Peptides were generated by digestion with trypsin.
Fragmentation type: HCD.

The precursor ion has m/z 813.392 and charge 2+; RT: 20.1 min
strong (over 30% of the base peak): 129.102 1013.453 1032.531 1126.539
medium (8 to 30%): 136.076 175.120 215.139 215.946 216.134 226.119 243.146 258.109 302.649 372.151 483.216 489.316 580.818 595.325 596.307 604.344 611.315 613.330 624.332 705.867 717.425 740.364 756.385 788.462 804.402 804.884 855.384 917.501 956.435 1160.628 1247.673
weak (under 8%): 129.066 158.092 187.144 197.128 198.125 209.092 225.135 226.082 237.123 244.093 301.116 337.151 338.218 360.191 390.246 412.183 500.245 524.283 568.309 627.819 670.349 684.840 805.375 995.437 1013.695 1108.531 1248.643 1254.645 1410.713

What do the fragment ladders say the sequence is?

Given a precursor m/z of 813.392 and a charge of 2+, the neutral mass equals 1624.769 Da.

y ions read from the C-terminal end; the starting point is water plus a proton (19.018):
y1 175.120: +156.102 = R
y? 524.283: +349.163 = a gap, left open
y? 611.315: +87.032 = S
y? 740.364: +129.049 = E
y? 855.384: +115.020 = D
y? 956.435: +101.051 = T
y? 1013.453: +57.018 = G
y? 1126.539: +113.086 = L/I
y? 1254.645: +128.106 = K
Mass difference, last y ion to MH+: 371.13 = a gap, left open

Start at 1.007 (a proton) and follow the b series from the N-terminus:
b? 129.066: +128.059 = a mass that would fit Q, or A + G
b? 258.109: +129.043 = E
b? 372.151: +114.042 = N
b? 500.245: +128.094 = K
b? 613.330: +113.085 = L/I
b? 670.349: +57.019 = G

Combined: [gap 128.059]ENKLGTDES[gap 349.163]R. These steps give only the mass of each gap. Read L as L or I.

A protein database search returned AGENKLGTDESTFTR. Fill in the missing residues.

128.059 Da is AG, whose residues add up to 128.059.
349.163 Da is TFT, whose residues add up to 349.164.
Whole peptide: calculated 1624.769 Da, measured 1624.769.

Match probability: 99%
Peak assignments: 1013.45 is y9, 1126.54 is y10, 175.12 is y1, 740.36 is y6, 613.33 is b6, 596.31 is b6-NH3, 243.15 is int NK, 595.33 is b6-H2O, 611.32 is y5, 956.44 is y8, 483.22 is b5-NH3, 804.88 is precursor-NH3++, 258.11 is b3, 372.15 is b4, 855.38 is y7, 129.07 is b2, 995.44 is y9-H2O, 627.82 is y11++, 500.25 is b5, 1254.65 is y11, 1108.53 is y10-H2O, 226.08 is int EN-H2O, 670.35 is b7, 301.12 is int GEN, 684.84 is y12++, 524.28 is y4, 158.09 is y1-NH3, 244.09 is int EN
Probably mixed in: ITYSKDEALDVSKR (2+, m/z 812.93): 215.14 is b2, 390.25 is y3, 489.32 is y4, 604.34 is y5, 717.43 is y6, 788.46 is y7, 917.50 is y8, 1032.53 is y9, 1160.63 is y10